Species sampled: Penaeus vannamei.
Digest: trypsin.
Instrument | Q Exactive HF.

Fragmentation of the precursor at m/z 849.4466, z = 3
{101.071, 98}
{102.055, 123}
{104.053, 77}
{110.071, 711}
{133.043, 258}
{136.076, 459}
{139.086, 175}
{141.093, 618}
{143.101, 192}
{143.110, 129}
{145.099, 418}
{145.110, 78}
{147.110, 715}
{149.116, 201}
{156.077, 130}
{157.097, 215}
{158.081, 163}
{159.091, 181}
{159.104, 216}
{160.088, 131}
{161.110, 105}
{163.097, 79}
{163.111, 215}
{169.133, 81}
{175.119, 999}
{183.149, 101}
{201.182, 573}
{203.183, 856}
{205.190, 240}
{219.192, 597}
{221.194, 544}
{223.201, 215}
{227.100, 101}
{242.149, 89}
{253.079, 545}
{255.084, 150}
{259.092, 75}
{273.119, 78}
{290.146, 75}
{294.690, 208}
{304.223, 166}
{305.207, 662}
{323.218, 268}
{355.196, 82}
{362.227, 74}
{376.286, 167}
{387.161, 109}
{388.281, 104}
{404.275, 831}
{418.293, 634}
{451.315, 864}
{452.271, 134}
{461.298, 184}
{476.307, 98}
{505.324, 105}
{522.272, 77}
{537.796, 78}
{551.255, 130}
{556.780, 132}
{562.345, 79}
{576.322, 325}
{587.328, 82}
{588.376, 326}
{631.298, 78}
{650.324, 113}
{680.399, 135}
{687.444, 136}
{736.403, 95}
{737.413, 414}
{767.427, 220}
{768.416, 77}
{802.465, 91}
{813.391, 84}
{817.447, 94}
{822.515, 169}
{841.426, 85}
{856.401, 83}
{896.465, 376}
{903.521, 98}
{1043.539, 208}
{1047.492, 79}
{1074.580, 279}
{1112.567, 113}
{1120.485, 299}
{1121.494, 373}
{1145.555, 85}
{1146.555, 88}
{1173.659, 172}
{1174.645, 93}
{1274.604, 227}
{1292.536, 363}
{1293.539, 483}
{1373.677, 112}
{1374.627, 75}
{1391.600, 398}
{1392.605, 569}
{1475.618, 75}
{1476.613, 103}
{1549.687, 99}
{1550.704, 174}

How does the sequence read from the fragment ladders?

With m/z 849.4466 and charge 3+, the precursor has a neutral mass of 2545.318 Da.

y ladder, read from the C-terminal end, beginning with water plus a proton (19.018):
y1 451.315: +432.297 = K(+304.21)
y2 588.376: +137.061 = H
y3 687.444: +99.068 = V
y4 802.465: +115.021 = D
y5 903.521: +101.056 = T
y7 1074.580: +171.059 = a gap, perhaps G + N
y8 1173.659: +99.079 = V
Delta (MH+ - last y): 1372.67 = a gap of unknown composition

Series: b; read from: N-terminus; start: a proton (1.007):
b1 418.293: +417.286 = L/I with the terminal +304.21
b2 505.324: +87.031 = S
b4 767.427: +262.103 = a gap, perhaps D + F
b5 896.465: +129.038 = E
b6 1043.539: +147.074 = F
b8 1274.604: +231.065 = a gap, perhaps A + C(+57.02)
b9 1373.677: +99.073 = V

From these steps alone: [+304.2054]-LS(262.103 Da)EF(231.065 Da)VV(171.059 Da)TDVHK[+304.2054]. L = Leu or Ile.

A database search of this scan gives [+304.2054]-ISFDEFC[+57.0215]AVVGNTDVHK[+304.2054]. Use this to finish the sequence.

FD accounts for the 262.103 gap (calc. 262.095).
C[+57.0215]A accounts for the 231.065 gap (calc. 231.068).
GN accounts for the 171.059 gap (calc. 171.064).
Calculated mass 2545.310 Da; observed 2545.318 Da.

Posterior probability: 0.99
Marked peaks: 451.315 y1; 588.376 y2; 294.690 y2^2; 687.444 y3; 802.465 y4; 903.521 y5; 452.271 y5^2; 1074.580 y7; 537.796 y7^2; 1173.659 y8; 587.328 y8^2; 418.293 b1; 505.324 b2; 767.427 b4; 896.465 b5; 1043.539 b6; 1274.604 b8; 1373.677 b9; 273.119 internal GNT; 102.055 imm(E); 110.071 imm(H); 133.043 imm(C(cam))